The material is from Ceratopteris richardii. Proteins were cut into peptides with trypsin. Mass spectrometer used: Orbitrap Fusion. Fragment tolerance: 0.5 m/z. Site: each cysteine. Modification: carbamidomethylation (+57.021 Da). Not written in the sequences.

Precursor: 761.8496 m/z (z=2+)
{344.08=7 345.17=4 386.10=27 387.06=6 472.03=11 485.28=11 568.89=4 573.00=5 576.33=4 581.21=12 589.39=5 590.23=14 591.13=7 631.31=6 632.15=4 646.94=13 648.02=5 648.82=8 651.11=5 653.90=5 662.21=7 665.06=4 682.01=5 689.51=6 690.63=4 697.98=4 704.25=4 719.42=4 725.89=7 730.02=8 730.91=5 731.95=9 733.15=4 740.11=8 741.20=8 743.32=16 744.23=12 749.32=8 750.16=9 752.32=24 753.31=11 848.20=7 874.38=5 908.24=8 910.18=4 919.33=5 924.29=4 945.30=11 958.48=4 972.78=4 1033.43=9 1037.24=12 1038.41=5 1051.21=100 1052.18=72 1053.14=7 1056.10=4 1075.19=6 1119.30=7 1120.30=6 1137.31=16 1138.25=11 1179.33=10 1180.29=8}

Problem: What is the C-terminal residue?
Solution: K, lysine.

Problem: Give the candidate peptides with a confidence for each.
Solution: DDIQPYEALDESK
Probability correct: 99%
Other possibilities: -

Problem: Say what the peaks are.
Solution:
344.08 → b3
472.03 → b4
573.00 → y5-H2O
581.21 → y10-H2O^2
590.23 → y10^2
646.94 → y11^2
662.21 → y6
731.95 → b6
1033.43 → y9-H2O
1051.21 → y9
1052.18 → y9 13C
1179.33 → y10
1180.29 → y10 13C